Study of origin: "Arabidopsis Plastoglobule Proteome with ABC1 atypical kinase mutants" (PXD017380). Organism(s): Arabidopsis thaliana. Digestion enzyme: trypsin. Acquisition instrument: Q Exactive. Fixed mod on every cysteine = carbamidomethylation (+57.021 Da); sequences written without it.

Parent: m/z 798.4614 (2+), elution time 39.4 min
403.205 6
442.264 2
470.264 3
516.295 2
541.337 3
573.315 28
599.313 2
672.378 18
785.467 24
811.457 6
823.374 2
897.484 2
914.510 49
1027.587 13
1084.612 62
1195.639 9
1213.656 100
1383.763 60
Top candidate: VLGIEGIELVGINNR, confident
Modified residues: none; Residues whose order the peaks leave open: V1-L2, G3-I4, N13-R15
Identified fragments: y3 403.21, y4 516.30, y5 573.32, y6 672.38, y7 785.47, b8 811.46, y8-NH3 897.48, y8 914.51, y9 1027.59, y10 1084.61, y11-H2O 1195.64, y11 1213.66, y13 1383.76